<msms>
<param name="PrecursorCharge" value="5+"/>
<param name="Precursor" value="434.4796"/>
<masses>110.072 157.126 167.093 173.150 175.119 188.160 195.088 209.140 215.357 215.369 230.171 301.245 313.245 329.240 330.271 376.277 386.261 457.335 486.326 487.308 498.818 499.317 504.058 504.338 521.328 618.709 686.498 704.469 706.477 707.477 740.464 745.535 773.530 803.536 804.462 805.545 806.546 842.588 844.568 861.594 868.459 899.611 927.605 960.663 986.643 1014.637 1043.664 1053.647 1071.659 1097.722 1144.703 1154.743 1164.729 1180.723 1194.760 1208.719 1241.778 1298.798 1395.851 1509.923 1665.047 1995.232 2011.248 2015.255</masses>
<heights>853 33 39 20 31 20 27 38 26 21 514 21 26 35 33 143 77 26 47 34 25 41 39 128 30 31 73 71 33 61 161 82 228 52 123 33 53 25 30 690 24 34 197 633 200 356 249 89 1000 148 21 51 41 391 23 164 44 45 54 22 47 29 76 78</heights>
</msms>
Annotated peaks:
y(1) +K(tmt) 376.277
y(2) +Q 504.338
y(3) +K(tmt) 861.594
y(4) +V 960.663
y(5) +H 1097.722
y(6) +G 1154.743
y(7) +S 1241.778
y(8) +G 1298.798
y(9) +P 1395.851
b(1) +(tmt)-V 329.240
b(2) +K(tmt) 686.498
b(3) +S 773.530
b(5) +PG 927.605
b(6) +S 1014.637
b(7) +G 1071.659
b(8) +H 1208.719
b(10) +VK(tmt) 1665.047
y(2)-H2O 486.326
y(2)-NH3 487.308
y(3)-NH3 844.568
b(6)-H2O^2 498.818
b(7)-H2O 1053.647
a(1) 301.245
a(3) 745.535
a(5) 899.611
a(6) 986.643
a(7) 1043.664
a(8) 1180.723
internal GH-CO 167.093
internal GH 195.088
internal VK(tmt) 457.335
imm(H) 110.072
tag ion 230.171
Candidate peptides:
1. (tmt)-VK(tmt)SPGSGHVK(tmt)QK(tmt) [0.99]
Modified residues: a TMT 6/10/11-plex tag on the N-terminus, a TMT 6/10/11-plex tag on K2, a TMT 6/10/11-plex tag on K10 and a TMT 6/10/11-plex tag on K12
Calculated mass: 2167.3612 Da
Precursor mass error: +0.2 ppm
Explained intensity: 83%
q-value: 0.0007
From protein: Tripartite motif-containing protein 2 (TRIM2, Q9C040)
Taxon: Homo sapiens
Observed mass: 2167.362 Da
Residues whose order the peaks leave open: none

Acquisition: The sample material stems from Homo sapiens. Experimental condition: strain: iPSC line with NKX2-1 GFP and SFTPC tdTomato reporters; material: iPSC-derived alveolar epithelial type 2 cells; genotype: doxycycline-inducible KRAS G12D in AAVS1; extract: whole proteome; tmt mix: doxycycline vs vehicle. Protein cleavage by trypsin. Spectrometer: Q Exactive HF-X. Fragments with a clear isotope pattern were recalculated as singly charged ions.